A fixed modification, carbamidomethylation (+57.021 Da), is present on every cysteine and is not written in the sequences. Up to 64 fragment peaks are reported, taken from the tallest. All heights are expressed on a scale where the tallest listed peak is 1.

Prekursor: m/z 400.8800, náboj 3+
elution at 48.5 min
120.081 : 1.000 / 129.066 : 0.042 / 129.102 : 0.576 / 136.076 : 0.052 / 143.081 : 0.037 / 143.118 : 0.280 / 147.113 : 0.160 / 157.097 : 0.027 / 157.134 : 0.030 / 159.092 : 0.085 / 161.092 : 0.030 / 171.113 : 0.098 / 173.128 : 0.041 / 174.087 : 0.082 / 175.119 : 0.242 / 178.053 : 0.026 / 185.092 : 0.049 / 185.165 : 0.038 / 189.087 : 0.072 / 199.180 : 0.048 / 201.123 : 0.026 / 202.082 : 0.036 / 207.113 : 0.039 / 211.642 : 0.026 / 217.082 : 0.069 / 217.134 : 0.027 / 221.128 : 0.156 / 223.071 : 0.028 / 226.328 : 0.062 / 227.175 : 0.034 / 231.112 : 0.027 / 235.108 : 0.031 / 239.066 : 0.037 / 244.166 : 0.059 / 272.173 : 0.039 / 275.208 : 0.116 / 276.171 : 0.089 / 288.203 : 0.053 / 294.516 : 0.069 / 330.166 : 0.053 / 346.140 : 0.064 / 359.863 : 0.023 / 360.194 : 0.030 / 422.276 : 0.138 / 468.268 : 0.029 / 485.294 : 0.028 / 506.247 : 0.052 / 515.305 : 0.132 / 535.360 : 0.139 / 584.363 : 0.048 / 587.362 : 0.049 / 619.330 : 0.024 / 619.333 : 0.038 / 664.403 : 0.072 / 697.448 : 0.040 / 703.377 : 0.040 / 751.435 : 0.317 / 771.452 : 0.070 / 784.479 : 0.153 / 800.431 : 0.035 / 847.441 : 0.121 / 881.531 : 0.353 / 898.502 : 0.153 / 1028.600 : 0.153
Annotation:
mz,ion
120.08,Imm-F
129.10,y1-H2O
147.11,y1
174.09,a2
202.08,b2
211.64,y3^2
275.21,y2
330.17,int. SEL
422.28,y3
535.36,y4
664.40,y5
751.44,y6
898.50,y7
Proposed peptide: NSTFSELFKK (0.99)
Formula: C55H85N13O17 | Precursor error: -0.4 ppm | Intensity explained: 45% | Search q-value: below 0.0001 | Source protein: Transketolase (Tkt, P50137) | Order not shown by the fragments: N1-S2

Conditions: The sample under study is from Rattus norvegicus. Conditions of this sample: strain: Brown Norway; material: visual cortex; treatment: orchiectomy. Digestion enzyme: trypsin. The spectra were recorded on Orbitrap Exploris 480.